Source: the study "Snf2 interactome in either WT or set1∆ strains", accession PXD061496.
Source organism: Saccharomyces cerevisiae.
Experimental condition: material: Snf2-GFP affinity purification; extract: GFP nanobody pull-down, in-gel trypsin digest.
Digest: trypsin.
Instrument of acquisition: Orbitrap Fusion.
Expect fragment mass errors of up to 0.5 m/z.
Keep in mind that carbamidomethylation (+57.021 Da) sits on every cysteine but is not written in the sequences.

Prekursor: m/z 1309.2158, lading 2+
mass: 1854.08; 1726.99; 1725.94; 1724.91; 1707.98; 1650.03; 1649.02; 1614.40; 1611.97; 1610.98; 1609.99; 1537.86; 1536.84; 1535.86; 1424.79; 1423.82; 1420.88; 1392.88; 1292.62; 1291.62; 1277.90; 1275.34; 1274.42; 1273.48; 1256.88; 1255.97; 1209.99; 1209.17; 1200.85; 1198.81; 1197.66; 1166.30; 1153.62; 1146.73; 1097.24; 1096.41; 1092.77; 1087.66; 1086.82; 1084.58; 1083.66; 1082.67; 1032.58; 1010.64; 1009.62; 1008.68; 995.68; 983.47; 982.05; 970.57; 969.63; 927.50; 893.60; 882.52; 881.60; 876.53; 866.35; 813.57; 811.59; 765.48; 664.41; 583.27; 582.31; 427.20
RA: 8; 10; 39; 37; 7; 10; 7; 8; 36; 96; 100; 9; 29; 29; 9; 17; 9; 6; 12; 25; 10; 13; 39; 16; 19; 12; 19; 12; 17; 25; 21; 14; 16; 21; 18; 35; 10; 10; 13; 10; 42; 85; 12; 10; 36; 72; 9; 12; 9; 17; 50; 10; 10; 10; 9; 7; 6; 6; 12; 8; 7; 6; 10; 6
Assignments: 427.20 b4+; 664.41 y5+; 765.48 b7+; 811.59 y6+; 876.53 b8-NH3+; 882.52 y7+; 893.60 b8+; 969.63 y8+; 970.57 y8+ iso1; 983.47 y17++; 1008.68 b9+; 1009.62 b9+ iso1; 1082.67 y9+; 1083.66 y9+ iso1; 1096.41 y19++; 1197.66 y10+; 1209.17 y21++; 1392.88 a13+; 1420.88 b13+; 1423.82 y12+; 1424.79 y12+ iso1; 1535.86 b14+; 1536.84 b14+ iso1; 1609.99 y14+; 1610.98 y14+ iso1; 1649.02 b15+; 1724.91 y15+; 1725.94 y15+ iso1
Candidate: AELIKPIQN[+0.9840]GEIIDISAFTQFLR (confidence 0.98)
Bond coverage: 13 of 22 | Protein match: Actin-like protein ARP9 (ARP9, Q05123) | Species: Saccharomyces cerevisiae | Observed mass: 2616.417 Da | Order taken from the database: A1-E2, K5-P6, G10-E11, T19-R23